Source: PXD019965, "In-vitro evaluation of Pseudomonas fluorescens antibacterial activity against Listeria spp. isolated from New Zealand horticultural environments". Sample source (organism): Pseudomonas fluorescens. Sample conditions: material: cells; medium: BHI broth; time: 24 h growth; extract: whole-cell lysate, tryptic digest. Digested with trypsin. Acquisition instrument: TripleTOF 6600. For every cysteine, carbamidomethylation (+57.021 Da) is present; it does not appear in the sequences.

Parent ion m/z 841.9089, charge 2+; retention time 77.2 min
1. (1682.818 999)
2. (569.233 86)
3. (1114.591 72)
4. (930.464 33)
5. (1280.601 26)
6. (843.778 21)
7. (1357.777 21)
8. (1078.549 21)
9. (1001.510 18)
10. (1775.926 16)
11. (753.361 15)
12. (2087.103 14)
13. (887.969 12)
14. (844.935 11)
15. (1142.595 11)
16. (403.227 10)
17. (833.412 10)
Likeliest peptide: [-17.0265]-QRGEDIAPLMADVER (90%)
Chemical formula: C70H115N21O25S
Theoretical neutral mass: 1681.8094 Da
Explained intensity: 91%
Source protein: Serine--tRNA ligase (serS, Q3KA84)
Residues: 63-77
Species: Pseudomonas fluorescens
Observed mass: 1681.803 Da
Peak identities: y3 = 403.227 | y7 = 833.412 | y8 = 930.464 | y9 = 1001.510 | y10 = 1114.591 | b5 = 569.233 | b7 = 753.361 | b12 = 1280.601 | precursor = 1682.818